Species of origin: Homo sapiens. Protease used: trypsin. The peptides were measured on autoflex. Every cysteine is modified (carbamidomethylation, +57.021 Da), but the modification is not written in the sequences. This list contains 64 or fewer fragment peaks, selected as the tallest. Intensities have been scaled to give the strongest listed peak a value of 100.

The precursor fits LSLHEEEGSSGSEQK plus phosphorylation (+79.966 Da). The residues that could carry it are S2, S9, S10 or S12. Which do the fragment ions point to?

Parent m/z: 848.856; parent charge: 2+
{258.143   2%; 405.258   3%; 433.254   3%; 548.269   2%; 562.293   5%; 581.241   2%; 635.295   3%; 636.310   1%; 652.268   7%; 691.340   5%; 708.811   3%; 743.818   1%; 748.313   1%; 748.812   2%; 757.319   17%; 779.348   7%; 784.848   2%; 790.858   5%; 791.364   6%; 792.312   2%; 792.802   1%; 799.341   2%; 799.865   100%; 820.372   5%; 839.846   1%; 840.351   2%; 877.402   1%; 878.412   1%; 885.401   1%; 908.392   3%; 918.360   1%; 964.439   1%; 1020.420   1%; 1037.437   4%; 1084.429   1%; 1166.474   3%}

site: S2 | peptide: LS[+79.9663]LHEEEGSSGSEQK. y12^2 at 652.268, y8 at 779.348 and y10 at 1037.437 can be explained by S2 but not by S9. Take y12^2 at 652.268, y8 at 779.348 and y10 at 1037.437: this evidence fits S2 and not S10. A fit to y12^2 at 652.268, y8 at 779.348 and y10 at 1037.437 is obtained with S2 and not with S12.

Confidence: 99%
Labelled peaks: 548.269 [y5] | 635.295 [y6] | 779.348 [y8] | 908.392 [y9] | 1037.437 [y10] | 1166.474 [y11] | 652.268 [y12^2] | 708.811 [y13^2] | 792.312 [y14^2] | 918.360 [b7] | 258.143 [y2-NH3] | 1020.420 [y10-NH3] | 433.254 [b4-H3PO4] | 562.293 [b5-H3PO4] | 691.340 [b6-H3PO4] | 820.372 [b7-H3PO4] | 877.402 [b8-H3PO4] | 964.439 [b9-H3PO4] | 799.865 [precursor-H3PO4^2] | 839.846 [precursor-H2O^2] | 840.351 [precursor-NH3^2] | 878.412 [b8-H3PO4 isotope]